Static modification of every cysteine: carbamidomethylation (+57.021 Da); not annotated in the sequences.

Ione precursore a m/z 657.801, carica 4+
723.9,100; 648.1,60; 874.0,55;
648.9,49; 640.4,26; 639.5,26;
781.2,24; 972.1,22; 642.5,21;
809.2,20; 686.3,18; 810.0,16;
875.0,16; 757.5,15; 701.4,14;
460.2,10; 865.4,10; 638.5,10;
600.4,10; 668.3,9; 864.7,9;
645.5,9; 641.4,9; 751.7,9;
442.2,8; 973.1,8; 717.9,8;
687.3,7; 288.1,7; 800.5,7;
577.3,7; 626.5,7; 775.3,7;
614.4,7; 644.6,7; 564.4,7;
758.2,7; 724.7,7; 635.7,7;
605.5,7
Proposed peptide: WTATPEPVEDTSDYHVTTSQHAR
Conf.: 0.99
Elemental formula: C113H166N32O41
Theoretical neutral mass: 2627.1888 Da
Bond coverage: 8 of 22
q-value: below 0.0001
Identified fragments: 288.1 b2, 442.2 b4-H2O, 460.2 b4, 600.4 y10^2+, 605.5 b11-H2O^2+, 614.4 b11^2+, 668.3 b6-H2O, 686.3 b6, 687.3 b6 isotope, 701.4 y12^2+, 723.9 y19^3+, 757.5 y20^3+, 781.2 y21^3+, 800.5 y7, 874.0 y15^2+, 972.1 y17^2+

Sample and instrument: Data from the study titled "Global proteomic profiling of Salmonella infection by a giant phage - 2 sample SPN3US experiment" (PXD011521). Protease for the digest: trypsin. The instrument was LTQ Orbitrap Velos. Low-resolution MS/MS; allow 0.5 m/z on fragment masses.